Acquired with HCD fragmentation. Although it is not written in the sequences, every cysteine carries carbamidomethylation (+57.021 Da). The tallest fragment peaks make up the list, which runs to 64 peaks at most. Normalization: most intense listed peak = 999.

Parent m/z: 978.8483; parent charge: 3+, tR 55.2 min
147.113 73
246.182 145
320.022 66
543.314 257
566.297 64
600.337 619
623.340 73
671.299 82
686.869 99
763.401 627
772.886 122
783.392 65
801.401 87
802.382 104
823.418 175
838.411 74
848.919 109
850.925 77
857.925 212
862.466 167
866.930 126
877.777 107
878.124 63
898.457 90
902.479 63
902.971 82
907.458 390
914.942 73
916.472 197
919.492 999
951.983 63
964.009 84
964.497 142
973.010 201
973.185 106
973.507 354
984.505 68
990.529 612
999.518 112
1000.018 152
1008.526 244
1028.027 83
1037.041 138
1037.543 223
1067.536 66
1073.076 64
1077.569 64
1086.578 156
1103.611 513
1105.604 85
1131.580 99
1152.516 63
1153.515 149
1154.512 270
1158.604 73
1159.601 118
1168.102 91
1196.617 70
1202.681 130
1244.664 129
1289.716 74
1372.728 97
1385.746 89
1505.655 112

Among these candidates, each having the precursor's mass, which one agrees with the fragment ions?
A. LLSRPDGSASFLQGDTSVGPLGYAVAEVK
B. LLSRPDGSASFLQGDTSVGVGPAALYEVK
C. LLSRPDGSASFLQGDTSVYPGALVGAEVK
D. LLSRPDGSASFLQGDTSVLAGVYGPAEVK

LLSRPDGSASFLQGDTSVLAGVYGPAEVK, option D.

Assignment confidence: 99%
Peaks accounted for: y1 (147.113), y2 (246.182), y5 (543.314), b11²⁺ (566.297), y6 (600.337), b13²⁺ (686.869), y7 (763.401), b15²⁺ (772.886), b16²⁺ (823.418), b17-H2O²⁺ (857.925), y8 (862.466), b17²⁺ (866.930), y18²⁺ (902.479), b18-H2O²⁺ (907.458), b18²⁺ (916.472), y9 (919.492), b19-H2O²⁺ (964.009), b19-NH3²⁺ (964.497), b19²⁺ (973.010), precursor-NH3³⁺ (973.185), y10-NH3 (973.507), b10 (984.505), y10 (990.529), b20-H2O²⁺ (999.518), b20-NH3²⁺ (1000.018), b20²⁺ (1008.526), b21-H2O²⁺ (1028.027), b21²⁺ (1037.041), b21²⁺+i (1037.543), b22-H2O²⁺ (1077.569), b22²⁺ (1086.578), y11 (1103.611), b11 (1131.580), b23-NH3²⁺ (1159.601), b23²⁺ (1168.102), b24²⁺ (1196.617), y12 (1202.681), b12 (1244.664), y13 (1289.716), b13 (1372.728)